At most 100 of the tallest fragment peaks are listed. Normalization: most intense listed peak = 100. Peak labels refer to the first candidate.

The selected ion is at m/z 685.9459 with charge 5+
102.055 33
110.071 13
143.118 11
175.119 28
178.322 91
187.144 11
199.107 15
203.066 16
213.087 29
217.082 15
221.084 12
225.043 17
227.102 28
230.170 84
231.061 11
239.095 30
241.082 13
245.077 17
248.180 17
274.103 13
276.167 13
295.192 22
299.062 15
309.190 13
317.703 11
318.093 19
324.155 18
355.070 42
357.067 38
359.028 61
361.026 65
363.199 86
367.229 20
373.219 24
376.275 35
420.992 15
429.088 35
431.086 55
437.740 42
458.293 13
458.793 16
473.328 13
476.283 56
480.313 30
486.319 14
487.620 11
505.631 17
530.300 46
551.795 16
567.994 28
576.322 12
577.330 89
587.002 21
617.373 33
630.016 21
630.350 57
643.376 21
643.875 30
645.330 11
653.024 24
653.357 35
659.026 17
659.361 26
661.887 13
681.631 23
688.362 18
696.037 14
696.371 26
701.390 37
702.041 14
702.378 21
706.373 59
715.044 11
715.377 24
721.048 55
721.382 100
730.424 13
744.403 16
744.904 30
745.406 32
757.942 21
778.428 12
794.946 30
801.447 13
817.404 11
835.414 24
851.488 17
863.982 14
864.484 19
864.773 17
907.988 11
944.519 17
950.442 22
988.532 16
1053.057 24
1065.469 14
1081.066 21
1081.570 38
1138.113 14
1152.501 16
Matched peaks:
y1 175.119
y2 276.167
y3 363.199
y4 476.283
y5 577.330
y6 706.373
y7 835.414
y8 950.442
y9 1065.469
y10 1152.501
b1 367.229
b2 480.313
b3 617.373
b3^2 309.190
b4^2 373.219
b5^2 437.740
b7^2 551.795
b8^2 730.424
b9^2 794.946
b9^3 530.300
b10^2 851.488
b10^3 567.994
b11^3 587.002
b12^2 944.519
b12^3 630.016
b13^3 659.026
b14^3 702.041
b15^2 1081.066
b15^3 721.048
y6-H2O 688.362
y7-H2O 817.404
internal GES 274.103
internal SDD 318.093
immonium E 102.055
immonium H 110.071
tag ion 230.170
b13^3 iso1 659.361
b14^3 iso1 702.378
b15^3 iso1 721.382
b15^2 iso1 1081.570
Proposed sequence: [TMT6plex]-HIHQELDK[TMT6plex]ELGESEGLSDDEETISTR
Estimated confidence: 99%
Modified residues: a TMT 6/10/11-plex tag on the N-terminus and a TMT 6/10/11-plex tag on K8 | Cleavages seen: 24 of 25 | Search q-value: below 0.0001 | Protein: Isoform Mu7 of Ankyrin-1 (Ank1, Q02357-7) | Stretches of unproven order: L6-D7

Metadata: Sample organism: Mus musculus. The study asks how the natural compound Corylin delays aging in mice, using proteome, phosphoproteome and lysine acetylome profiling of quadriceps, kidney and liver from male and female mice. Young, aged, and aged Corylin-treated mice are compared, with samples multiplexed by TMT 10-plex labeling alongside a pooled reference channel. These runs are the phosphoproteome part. Recorded for this sample: strain: C57BL/6J; material: quadriceps muscle; extract: TiO2 phosphopeptide enrichment (acetyl-lysine flow-through); sex: female; mixed groups: young, aged, aged + Corylin, pooled reference. Proteins were cut into peptides with trypsin. Source instrument: Orbitrap Fusion Lumos.